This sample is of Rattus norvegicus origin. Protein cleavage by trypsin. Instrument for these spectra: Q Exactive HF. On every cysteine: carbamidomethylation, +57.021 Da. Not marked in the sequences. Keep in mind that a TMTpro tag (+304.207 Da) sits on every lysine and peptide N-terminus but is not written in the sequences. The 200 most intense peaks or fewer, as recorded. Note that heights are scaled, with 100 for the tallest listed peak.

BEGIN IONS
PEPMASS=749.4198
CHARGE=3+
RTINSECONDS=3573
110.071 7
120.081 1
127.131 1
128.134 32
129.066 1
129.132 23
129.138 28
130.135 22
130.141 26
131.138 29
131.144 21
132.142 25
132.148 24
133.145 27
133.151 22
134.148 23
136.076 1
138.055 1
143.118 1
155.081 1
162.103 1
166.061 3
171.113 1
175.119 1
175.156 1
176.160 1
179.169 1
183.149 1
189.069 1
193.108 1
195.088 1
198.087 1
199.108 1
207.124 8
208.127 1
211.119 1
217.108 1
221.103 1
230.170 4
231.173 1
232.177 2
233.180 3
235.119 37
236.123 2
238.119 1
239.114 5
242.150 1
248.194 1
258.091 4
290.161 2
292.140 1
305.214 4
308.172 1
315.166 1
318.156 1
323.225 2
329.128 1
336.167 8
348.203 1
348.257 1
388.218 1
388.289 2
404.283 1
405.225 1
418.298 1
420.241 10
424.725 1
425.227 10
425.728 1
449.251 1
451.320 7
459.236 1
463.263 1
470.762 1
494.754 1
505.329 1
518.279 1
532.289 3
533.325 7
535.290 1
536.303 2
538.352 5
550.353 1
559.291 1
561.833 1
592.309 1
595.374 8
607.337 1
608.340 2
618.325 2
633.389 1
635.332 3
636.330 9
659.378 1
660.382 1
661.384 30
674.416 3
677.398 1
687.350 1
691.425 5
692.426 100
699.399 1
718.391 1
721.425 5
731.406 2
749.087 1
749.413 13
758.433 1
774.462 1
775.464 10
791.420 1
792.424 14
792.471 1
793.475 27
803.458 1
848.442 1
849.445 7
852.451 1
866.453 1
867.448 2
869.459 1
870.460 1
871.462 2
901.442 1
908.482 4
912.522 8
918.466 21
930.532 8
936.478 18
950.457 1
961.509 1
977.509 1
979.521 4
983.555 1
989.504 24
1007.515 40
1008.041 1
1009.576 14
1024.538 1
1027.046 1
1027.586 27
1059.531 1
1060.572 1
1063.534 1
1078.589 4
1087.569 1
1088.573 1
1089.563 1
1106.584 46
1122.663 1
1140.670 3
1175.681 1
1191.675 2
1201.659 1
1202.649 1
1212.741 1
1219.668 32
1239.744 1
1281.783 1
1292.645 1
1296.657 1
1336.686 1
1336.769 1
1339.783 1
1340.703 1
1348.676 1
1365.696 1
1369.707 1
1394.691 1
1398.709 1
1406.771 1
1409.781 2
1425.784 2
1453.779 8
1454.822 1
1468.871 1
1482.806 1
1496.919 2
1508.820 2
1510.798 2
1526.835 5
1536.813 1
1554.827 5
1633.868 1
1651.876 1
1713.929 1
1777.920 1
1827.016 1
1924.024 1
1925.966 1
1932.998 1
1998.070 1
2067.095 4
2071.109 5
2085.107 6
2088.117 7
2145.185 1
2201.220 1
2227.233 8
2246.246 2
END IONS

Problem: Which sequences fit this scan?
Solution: DIQMGSAVLPHTPGSK, near certain, 99%

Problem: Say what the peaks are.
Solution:
- 110.071: imm(H)
- 127.131: tag reporter
- 128.134: tag reporter
- 129.132: tag reporter
- 129.138: tag reporter
- 130.135: tag reporter
- 130.141: tag reporter
- 131.138: tag reporter
- 131.144: tag reporter
- 132.142: tag reporter
- 132.148: tag reporter
- 133.145: tag reporter
- 133.151: tag reporter
- 134.148: tag reporter
- 143.118: AV-CO internal
- 155.081: PG internal
- 171.113: AV internal
- 189.069: MG internal
- 199.108: TP internal
- 207.124: PH-CO internal
- 208.127: PH-CO internal isotope
- 211.119: HT-CO internal
- 221.103: HT-H2O internal
- 235.119: PH internal
- 236.123: PH internal isotope
- 239.114: HT internal
- 242.150: IQ internal
- 305.214: cleaved tag
- 315.166: GSAV internal
- 318.156: PHT-H2O internal
- 336.167: PHT internal
- 348.203: LPH internal
- 420.241: b1+
- 449.251: LPHT internal
- 451.320: y1+
- 505.329: a2+
- 533.325: b2+
- 538.352: y2+
- 561.833: y8-H2O++
- 595.374: y3+
- 633.389: a3+
- 661.384: b3+
- 674.416: y4-H2O+
- 692.426: y4+
- 718.391: b11-H2O++
- 775.464: y5-H2O+
- 792.424: b4+
- 793.475: y5+
- 849.445: b5+
- 908.482: a6+
- 912.522: y6-H2O+
- 918.466: b6-H2O+
- 930.532: y6+
- 936.478: b6+
- 979.521: a7+
- 989.504: b7-H2O+
- 1007.515: b7+
- 1009.576: y7-H2O+
- 1027.586: y7+
- 1078.589: a8+
- 1089.563: b8-NH3+
- 1106.584: b8+
- 1122.663: y8-H2O+
- 1140.670: y8+
- 1191.675: a9+
- 1201.659: b9-H2O+
- 1219.668: b9+
- 1239.744: y9+
- 1425.784: a11+
- 1453.779: b11+
- 1454.822: y12+
- 1526.835: a12+
- 1536.813: b12-H2O+
- 1554.827: b12+
- 1633.868: b13-H2O+
- 1651.876: b13+
- 1713.929: y14+
- 1777.920: b15-H2O+
- 1827.016: y15+
- 2246.246: p+

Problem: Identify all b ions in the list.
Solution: b1, b2, b3, b4, b5, b6, b7, b8, b9, b11, b12 and b13.

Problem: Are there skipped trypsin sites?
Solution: None.

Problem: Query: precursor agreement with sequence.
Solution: The computed m/z is 749.4201; the error is therefore -0.5 ppm.

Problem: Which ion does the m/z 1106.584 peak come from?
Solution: m/z 1106.584 is assigned as b8+, that is, the first 8 residues (DIQMGSAV), charge 1+.